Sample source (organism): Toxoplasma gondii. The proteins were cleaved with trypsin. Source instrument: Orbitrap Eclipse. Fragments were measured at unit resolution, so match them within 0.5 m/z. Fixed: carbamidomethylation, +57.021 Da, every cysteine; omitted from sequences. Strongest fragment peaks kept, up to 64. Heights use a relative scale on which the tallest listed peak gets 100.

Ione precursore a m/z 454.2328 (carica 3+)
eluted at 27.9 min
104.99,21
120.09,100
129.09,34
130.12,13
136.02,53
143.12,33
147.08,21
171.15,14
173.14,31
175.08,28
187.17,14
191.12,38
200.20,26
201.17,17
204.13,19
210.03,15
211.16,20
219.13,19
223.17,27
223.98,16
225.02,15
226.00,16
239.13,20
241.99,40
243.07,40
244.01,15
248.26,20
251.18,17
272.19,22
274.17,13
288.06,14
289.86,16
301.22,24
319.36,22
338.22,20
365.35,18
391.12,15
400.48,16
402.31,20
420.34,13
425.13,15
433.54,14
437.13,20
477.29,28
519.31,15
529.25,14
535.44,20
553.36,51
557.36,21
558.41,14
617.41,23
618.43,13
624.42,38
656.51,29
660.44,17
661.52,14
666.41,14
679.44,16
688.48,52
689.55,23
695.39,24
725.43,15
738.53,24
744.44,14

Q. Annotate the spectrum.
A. 147.08 y1 +K; 204.13 y2 +G; 319.36 y3 +D; 477.29 y5 +SA; 624.42 y6 +F; 695.39 y7 +A; 239.13 b2 +TH; 338.22 b3 +V; 553.36 b5 +SQ; 666.41 b6 +L; 129.09 y1-H2O; 187.17 y2-NH3; 301.22 y3-H2O; 211.16 a2; 120.09 Imm-F

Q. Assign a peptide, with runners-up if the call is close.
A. THVSQLAFSADGK
Match confidence: 0.99

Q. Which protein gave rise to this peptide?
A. Uncharacterized protein (TGME49_297460, S8GJX1), residues 365 to 377.